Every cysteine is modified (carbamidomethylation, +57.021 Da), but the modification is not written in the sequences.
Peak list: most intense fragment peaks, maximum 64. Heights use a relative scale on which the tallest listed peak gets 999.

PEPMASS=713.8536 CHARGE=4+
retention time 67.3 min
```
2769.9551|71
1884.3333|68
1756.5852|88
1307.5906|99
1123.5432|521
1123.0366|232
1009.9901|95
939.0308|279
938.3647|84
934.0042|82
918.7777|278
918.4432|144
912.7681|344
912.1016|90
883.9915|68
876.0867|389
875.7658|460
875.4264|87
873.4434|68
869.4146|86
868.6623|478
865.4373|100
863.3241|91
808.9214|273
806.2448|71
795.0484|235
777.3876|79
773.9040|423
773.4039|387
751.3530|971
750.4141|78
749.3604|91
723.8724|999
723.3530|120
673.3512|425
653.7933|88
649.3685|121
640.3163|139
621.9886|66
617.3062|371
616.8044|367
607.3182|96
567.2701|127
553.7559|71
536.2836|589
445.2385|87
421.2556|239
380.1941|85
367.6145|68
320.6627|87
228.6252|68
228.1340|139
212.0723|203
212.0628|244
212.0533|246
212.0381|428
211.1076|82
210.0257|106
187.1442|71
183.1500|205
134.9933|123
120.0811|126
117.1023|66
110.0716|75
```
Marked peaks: y7++ 445.2385, y9++ +ED 567.2701, y10++ +V 616.8044, y11++ +L 673.3512, y12++ +T 723.8724, y13++ +V 773.4039, y14++ +A 808.9214, y15++ +E 873.4434, y18++ +SGE 1009.9901, y20++ +PE 1123.0366, y23+++ +ELH 875.4264, b2+ +VQ 228.1340, b5+ +ELH 607.3182, b10++ 553.7559, b12++ +EA 653.7933, b2-NH3+ 211.1076, internal ELH 380.1941, immonium H 110.0716, y10++ isotope 617.3062, y13++ isotope 773.9040, y23+++ isotope 875.7658, y20++ isotope 1123.5432
Top hit: VQELHPESGEEAVTLVEDMQRELGR picked at isotope +1 (confidence 90%)
Mods: none; Theoretical neutral mass: 2850.3818 Da; Explained intensity: 42%; Bonds covered: 11 of 24; Protein match: Zinc finger protein 263 (ZNF263, O14978); Location: 101-125; Residues whose order the peaks leave open: V1-Q2, E3-H5, P6-E7, S8-E10, E17-D18, M19-R25

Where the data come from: organism=Homo sapiens. Protease: trypsin. Spectra were acquired by HCD fragmentation.